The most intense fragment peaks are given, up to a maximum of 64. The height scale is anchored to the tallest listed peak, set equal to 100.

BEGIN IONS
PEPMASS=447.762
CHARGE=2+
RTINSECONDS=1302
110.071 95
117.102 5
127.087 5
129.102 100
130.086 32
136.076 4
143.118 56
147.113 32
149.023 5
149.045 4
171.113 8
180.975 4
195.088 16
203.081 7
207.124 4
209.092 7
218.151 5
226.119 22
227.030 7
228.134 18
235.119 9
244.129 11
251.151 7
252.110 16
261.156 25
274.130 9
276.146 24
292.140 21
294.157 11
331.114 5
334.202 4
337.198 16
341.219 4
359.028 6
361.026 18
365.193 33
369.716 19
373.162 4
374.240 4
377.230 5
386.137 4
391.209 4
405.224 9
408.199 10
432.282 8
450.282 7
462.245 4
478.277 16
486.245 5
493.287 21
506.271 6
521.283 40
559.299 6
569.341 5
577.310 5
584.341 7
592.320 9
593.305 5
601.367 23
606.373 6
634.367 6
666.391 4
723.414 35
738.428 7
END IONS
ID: GVHGGLINK, leaning, 75% or GVHGGILNK, doubtful, 25%
The sequence fits with Ile and with Leu.
Interpreted peaks (best match): y1 (147.11) | y2 (261.16) | y3 (374.24) | y6 (601.37) | y7 (738.43) | y7²⁺ (369.72) | b3 (294.16) | b5 (408.20) | b6 (521.28) | b7 (634.37) | y1-NH3 (130.09) | y2-NH3 (244.13) | y6-NH3 (584.34) | b3-H2O (276.15) | a2 (129.10) | a6 (493.29) | a7 (606.37) | int HG (195.09) | int HGG (252.11) | int LIN (341.22) | int HGGL (365.19) | imm. H (110.07)
Probably co-isolated: AVGPHLTAK [z=2] - b2 (171.11) | y2 (218.15) | b3 (228.13) | y4 (432.28) | b5 (462.25) | y5 (569.34) | y6 (666.39) | y7 (723.41)

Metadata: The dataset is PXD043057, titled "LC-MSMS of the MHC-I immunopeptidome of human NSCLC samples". Species: Homo sapiens. No protease was used to prepare these peptides. Data acquired on orbitrap.